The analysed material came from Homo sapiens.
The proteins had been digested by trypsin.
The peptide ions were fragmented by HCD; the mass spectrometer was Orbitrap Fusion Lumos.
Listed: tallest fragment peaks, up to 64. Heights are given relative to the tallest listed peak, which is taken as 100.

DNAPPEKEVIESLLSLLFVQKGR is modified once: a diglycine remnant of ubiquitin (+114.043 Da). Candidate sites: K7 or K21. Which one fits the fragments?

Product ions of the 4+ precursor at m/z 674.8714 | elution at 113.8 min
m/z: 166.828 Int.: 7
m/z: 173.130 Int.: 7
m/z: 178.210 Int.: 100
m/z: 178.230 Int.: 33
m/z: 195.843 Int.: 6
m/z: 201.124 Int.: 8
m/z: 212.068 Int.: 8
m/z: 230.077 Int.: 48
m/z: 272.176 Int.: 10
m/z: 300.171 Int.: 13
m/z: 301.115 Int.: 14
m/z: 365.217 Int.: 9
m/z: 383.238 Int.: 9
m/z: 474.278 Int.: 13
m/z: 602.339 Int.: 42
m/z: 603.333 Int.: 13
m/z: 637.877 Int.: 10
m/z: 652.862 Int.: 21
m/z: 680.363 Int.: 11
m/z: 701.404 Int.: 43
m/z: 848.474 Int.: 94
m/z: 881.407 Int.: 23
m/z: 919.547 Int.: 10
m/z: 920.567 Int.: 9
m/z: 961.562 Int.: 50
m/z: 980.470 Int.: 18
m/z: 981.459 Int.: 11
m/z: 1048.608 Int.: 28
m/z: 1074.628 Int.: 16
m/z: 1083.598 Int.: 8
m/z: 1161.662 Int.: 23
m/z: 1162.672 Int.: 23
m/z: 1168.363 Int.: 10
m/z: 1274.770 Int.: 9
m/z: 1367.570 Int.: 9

The assignment to K21 agrees with y5 at 701.404, y6 at 848.474 and y7 at 961.562, while the assignment to K7 does not. K21 is the modified position, so the peptide reads DNAPPEKEVIESLLSLLFVQK(gg)GR.

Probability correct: 99%
Annotated peaks: {"y6": 848.47, "y7": 961.56, "b2": 230.08, "y5": 701.40, "y4": 602.34, "b8": 881.41, "y9 iso1": 1162.67, "y9": 1161.66, "b9": 980.47, "y8": 1074.63, "b3": 301.12, "y3": 474.28, "internal-PPEKEV": 680.36, "y10++": 637.88, "y10": 1274.77, "b2-H2O": 212.07, "internal-SL": 201.12, "internal-SL-CO": 173.13}